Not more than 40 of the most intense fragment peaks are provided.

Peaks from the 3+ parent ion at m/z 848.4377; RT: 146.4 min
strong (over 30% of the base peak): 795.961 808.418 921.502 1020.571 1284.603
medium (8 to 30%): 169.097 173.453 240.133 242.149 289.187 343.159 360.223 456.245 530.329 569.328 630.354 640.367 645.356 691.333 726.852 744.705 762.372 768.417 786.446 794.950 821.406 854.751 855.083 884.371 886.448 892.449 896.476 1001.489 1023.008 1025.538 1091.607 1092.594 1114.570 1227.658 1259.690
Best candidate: AGVDIIAQQEGSDPAAVIYDAVAAAK (99%)
Precursor mass error: -0.1 ppm
Share of listed intensity explained: 62%
Bonds covered: 15 of 25
Neutral mass: 2542.291 Da
Order not shown by the fragments: A1-D4, E10-D13, P14-A15, A21-V22, A24-K26
Matched peaks: int PA at 169.097 | int PAA at 240.133 | int AAV at 242.149 | y_3 at 289.187 | b_4 at 343.159 | y_4 at 360.223 | b_5 at 456.245 | y_6 at 530.329 | b_6 at 569.328 | y_13^2 at 630.354 | b_7 at 640.367 | y_7 at 645.356 | b_8 at 768.417 | y_8 at 808.418 | b_9 at 896.476 | y_9 at 921.502 | y_10 at 1020.571 | y_11 at 1091.607 | y_13 at 1259.690 | b_13 at 1284.603

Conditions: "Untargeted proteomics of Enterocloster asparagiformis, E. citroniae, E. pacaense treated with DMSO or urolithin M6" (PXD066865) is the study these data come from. The digestion used trypsin. MS used: Orbitrap Fusion.